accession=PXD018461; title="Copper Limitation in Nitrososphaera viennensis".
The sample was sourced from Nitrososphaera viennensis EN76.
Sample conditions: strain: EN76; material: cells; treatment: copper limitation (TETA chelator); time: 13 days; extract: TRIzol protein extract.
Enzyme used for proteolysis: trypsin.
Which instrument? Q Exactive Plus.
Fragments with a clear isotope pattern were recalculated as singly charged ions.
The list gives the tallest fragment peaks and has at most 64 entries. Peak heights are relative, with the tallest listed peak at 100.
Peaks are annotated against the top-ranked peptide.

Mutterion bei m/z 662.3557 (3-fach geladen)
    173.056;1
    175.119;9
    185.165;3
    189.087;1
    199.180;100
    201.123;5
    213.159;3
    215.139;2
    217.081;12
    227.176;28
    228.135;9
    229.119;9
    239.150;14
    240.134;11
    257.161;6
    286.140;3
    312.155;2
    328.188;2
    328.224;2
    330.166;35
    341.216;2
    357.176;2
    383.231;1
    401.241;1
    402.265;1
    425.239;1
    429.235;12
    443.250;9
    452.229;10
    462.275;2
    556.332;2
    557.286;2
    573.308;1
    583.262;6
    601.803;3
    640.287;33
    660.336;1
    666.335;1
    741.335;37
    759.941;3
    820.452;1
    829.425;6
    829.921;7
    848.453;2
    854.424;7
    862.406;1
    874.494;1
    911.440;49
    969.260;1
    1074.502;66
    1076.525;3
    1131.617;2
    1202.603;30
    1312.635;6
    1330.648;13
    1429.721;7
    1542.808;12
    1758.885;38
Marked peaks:
mz,ion
175.119,y1+
452.229,y3+
583.262,y4+
640.287,y5+
741.335,y6+
854.424,y7+
911.440,y8+
1074.502,y9+
1202.603,y10+
601.803,y10++
1330.648,y11+
1429.721,y12+
1542.808,y13+
829.425,y14++
1758.885,y15+
227.176,b2+
328.224,b3+
443.250,b4+
556.332,b5+
1312.635,y11-H2O+
425.239,b4-H2O+
199.180,a2+
185.165,internal-LV-CO
189.087,internal-TD-CO
201.123,internal-DL-CO
213.159,internal-LV
215.139,internal-IT
217.081,internal-TD
228.135,internal-VQ
229.119,internal-DL
257.161,internal-QK
312.155,internal-ITD-H2O
328.188,internal-DLV
330.166,internal-ITD
341.216,internal-LVQ
429.235,internal-TDLV
829.921,y14++ 13C
Rank 1: LITDLVQKYGLTGMYNR
Probability: 99%
Competing matches: none
PTMs: none
Chemical formula: C89H145N23O26S
Calculated monoisotopic mass: 1984.0452 Da
Precursor mass error: +0.0 ppm
Explained intensity: 91%
Bonds covered: 14 of 16
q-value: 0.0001
Source protein: Ketol-acid reductoisomerase (NADP(+)) (ilvC, A0A060HPS6)
Protein's organism: Nitrososphaera viennensis
Precursor neutral mass: 1984.045 Da
Order not fixed by the main ion series: Y15-N16